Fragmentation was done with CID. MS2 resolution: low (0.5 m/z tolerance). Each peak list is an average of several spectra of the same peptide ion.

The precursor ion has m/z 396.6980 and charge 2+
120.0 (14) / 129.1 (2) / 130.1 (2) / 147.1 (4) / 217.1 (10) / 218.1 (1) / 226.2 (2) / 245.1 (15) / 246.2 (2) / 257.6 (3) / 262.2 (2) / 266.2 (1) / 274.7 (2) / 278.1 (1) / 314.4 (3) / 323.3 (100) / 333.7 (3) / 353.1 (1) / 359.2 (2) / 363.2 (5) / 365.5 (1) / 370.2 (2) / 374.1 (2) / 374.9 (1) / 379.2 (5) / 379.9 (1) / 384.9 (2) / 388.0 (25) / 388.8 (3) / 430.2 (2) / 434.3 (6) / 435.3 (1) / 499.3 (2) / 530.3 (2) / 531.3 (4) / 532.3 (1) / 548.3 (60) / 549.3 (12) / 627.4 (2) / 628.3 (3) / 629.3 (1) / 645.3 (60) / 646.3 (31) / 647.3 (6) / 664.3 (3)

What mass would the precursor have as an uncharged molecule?
Taking the proton mass 1.00728 off the m/z and then multiplying by 2 gives 791.381 Da.

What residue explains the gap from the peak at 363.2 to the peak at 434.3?
The gap is 71.1, which matches alanine (A), residue mass 71.0.

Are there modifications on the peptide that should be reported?
The answer is no.

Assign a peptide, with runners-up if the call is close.
FPNATDK - 0.99

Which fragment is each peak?
y1-17 = 130.1 | y1 = 147.1 | a2 = 217.1 | b2 = 245.1 | y6(2+) = 323.3 | y3 = 363.2 | prec-18(2+) = 388.0 | b4 = 430.2 | y4 = 434.3 | y4 iso1 = 435.3 | y5 = 548.3 | y5 iso1 = 549.3 | y6 = 645.3

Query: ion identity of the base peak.
m/z 323.3 is assigned as y6(2+), that is, the last 6 residues (PNATDK), charge 2+.

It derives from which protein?
Ovomucoid (P01005), residues 32 to 38.

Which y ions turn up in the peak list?
y1, y3, y4, y5 and y6.